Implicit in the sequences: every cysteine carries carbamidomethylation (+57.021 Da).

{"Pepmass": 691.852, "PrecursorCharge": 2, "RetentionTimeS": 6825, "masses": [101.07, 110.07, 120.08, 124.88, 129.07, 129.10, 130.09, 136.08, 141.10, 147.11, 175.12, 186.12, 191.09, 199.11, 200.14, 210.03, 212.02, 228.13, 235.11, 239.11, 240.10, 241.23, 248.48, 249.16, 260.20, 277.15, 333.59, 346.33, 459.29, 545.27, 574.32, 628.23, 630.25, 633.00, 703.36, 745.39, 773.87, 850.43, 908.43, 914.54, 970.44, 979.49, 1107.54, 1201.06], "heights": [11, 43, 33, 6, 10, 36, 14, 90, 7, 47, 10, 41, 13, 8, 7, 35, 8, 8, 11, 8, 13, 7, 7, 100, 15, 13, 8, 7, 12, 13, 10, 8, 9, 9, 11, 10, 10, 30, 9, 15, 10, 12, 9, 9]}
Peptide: YIQQFEDAQLK
Match confidence: high, 99%
Matched intensity: 54%
Protein match: Large ribosomal subunit protein bL19 (rplS, P56044)
Organism: Helicobacter pylori
Fragment matches: [(101.07, "Q immonium"), (120.08, "F immonium"), (129.10, "y1-H2O"), (130.09, "y1-NH3"), (136.08, "Y immonium"), (147.11, "y1"), (249.16, "a2"), (260.20, "y2"), (277.15, "b2"), (459.29, "y4"), (545.27, "y9-NH3²⁺"), (574.32, "y5"), (703.36, "y6"), (850.43, "y7")]

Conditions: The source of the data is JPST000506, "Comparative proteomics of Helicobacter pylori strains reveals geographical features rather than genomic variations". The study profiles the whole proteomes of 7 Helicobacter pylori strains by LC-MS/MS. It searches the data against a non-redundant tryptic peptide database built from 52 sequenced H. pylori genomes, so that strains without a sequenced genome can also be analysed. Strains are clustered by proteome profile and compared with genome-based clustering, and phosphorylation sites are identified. Sample conditions: organism: Helicobacter pylori. The protease used was trypsin.